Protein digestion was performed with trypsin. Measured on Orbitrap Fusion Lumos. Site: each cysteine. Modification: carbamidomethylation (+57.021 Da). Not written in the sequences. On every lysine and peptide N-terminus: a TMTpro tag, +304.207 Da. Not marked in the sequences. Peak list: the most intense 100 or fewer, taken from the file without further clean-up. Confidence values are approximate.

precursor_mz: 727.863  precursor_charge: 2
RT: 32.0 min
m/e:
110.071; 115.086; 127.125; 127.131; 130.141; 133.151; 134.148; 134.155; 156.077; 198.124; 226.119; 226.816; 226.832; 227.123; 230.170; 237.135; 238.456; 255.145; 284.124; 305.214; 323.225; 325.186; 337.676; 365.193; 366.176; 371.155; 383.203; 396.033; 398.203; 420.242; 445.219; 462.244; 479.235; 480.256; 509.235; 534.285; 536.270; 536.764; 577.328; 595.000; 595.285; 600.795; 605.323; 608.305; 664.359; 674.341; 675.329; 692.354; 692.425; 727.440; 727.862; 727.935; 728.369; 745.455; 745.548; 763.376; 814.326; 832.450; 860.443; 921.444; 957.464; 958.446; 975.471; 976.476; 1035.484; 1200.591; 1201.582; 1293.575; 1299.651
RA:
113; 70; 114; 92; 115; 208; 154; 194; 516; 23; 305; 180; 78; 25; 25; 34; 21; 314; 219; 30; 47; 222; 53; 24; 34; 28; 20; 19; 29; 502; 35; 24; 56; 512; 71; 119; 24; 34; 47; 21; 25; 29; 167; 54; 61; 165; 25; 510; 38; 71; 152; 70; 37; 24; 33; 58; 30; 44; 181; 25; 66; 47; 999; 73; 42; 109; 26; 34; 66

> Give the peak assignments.
y1 (156.077); y2 (255.145); y3 (383.203); y4 (480.256); y5 (595.285); y7 (763.376); y9 (921.444); y10 (1035.484); b1 (420.242); b2 (534.285); b3 (605.323); b4 (692.354); b6 (860.443); b7 (975.471); b9 (1200.591); b10 (1299.651); y2-H2O (237.135); y3-H2O (365.193); y3-NH3 (366.176); y4-H2O (462.244); b4-H2O (674.341); b4-NH3 (675.329); b7-H2O (957.464); b7-NH3 (958.446); a3 (577.328); a4 (664.359); a6 (832.450); precursor++ (727.862); PQ-CO internal (198.124); PQ internal (226.119); PAD internal (284.124); PQV internal (325.186); SPAD internal (371.155); PADPQ internal (509.235); PADPQV internal (608.305); Imm-H (110.071); cleaved tag (305.214); tag reporter (127.125); tag reporter (127.131); tag reporter (130.141); tag reporter (133.151); tag reporter (134.148); tag reporter (134.155); PQ internal iso1 (227.123); precursor++ iso1 (728.369); b7 iso1 (976.476)

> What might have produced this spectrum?
N[Deamidated]NASPADPQVH
Confidence: firm
Competing matches: -

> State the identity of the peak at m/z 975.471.
The ion at m/z 975.471 is b7, corresponding to the first 7 residues (NNASPAD), charge 1+.

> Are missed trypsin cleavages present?
There are none.

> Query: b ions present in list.
b1, b2, b3, b4, b6, b7, b9 and b10.

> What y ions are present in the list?
y1, y2, y3, y4, y5, y7, y9 and y10.